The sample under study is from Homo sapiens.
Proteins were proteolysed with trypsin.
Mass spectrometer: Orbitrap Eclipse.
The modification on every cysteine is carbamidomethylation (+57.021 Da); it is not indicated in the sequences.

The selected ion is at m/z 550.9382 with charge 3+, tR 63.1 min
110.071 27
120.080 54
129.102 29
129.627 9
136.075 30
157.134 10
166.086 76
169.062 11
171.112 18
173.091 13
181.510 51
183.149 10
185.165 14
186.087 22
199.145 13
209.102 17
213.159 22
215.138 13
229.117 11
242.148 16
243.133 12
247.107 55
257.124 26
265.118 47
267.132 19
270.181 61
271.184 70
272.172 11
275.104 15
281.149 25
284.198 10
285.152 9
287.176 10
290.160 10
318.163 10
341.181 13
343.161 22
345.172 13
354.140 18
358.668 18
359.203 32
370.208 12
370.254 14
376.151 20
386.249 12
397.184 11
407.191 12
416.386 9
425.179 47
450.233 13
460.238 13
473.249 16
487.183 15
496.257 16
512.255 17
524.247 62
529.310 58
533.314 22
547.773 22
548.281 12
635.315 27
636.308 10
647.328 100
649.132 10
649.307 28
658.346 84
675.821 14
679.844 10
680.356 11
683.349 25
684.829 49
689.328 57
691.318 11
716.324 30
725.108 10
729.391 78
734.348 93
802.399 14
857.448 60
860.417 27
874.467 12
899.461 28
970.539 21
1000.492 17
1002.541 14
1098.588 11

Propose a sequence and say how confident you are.
EYTEKTPISEHAVF
Chance of being right: 99%

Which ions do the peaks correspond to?
734.348  b6-18
166.086  y1
689.328  y6
120.080  imm(F)
684.829  b12-18^2
425.179  int SEHA
265.118  a2
136.075  imm(Y)
649.307  b11-18^2
899.461  y8
110.071  imm(H)
635.315  int PISEHA
376.151  b3-18
354.140  int SEH
1000.492  y9
473.249  y4
275.104  b2-18
802.399  y7
460.238  int TEKT
450.233  y8^2
345.172  y6^2
679.844  y12^2

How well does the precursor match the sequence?
The deviation from the calculated m/z of 550.9385 is -0.6 ppm.

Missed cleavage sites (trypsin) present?
1 altogether: after K5.

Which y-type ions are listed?
y1, y4, y6, y7, y8, y9 and y12.

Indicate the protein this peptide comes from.
Leucine--tRNA ligase, cytoplasmic (LARS1, Q9P2J5), residues 1134 to 1147.